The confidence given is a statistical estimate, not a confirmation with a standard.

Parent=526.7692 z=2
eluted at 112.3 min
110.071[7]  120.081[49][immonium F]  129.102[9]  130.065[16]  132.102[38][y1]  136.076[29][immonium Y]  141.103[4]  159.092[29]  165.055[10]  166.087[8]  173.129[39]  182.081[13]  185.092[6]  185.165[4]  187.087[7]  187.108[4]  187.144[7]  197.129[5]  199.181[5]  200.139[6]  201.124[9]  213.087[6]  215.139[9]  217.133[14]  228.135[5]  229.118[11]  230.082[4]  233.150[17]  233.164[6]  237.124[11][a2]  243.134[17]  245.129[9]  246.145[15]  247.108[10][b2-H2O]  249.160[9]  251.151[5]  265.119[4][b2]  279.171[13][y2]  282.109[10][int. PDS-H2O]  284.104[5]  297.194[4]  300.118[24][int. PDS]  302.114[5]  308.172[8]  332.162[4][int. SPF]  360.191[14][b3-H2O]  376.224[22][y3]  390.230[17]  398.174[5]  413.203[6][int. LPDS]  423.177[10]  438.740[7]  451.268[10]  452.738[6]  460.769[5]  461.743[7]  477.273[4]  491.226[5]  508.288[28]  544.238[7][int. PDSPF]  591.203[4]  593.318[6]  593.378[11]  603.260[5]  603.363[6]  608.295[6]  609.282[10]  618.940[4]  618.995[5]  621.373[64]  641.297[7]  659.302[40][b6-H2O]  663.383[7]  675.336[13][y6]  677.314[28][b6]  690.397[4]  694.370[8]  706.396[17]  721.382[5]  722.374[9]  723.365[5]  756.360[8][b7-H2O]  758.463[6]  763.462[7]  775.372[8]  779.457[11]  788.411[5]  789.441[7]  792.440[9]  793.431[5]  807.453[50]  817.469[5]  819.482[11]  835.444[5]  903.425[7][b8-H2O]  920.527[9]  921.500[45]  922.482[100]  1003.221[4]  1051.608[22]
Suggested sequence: YTLPDSPFL
How sure: 99%
Also possible: -
Mods: none; Chemical formula: C51H73N9O15; Calculated mass: 1051.5226 Da; Cleavages seen: 5 of 8; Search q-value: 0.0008; From protein: Galactoside alpha-(1,2)-fucosyltransferase 2 (FUT2, Q10981); Position in protein: 309-317; Species: Homo sapiens; Precursor neutral mass: 1051.524 Da; Residues the ladder does not order: Y1-T2, P4-S6
Looks chimeric with: SLIHGLWNL (2+), giving b2 201.124, y2 246.145, b4 451.268, b5 508.288, b6 621.373, b7 807.453, b8 921.500

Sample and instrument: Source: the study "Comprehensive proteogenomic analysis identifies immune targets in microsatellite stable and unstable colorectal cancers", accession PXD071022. Sample: Homo sapiens. Conditions of this sample: material: primary tumor tissue (colon); clinical group: colorectal adenocarcinoma; extract: HLA class I peptides (W6/32 immunoprecipitation). These are peptides measured without any protease digest. MS/MS acquired on Orbitrap Ascend.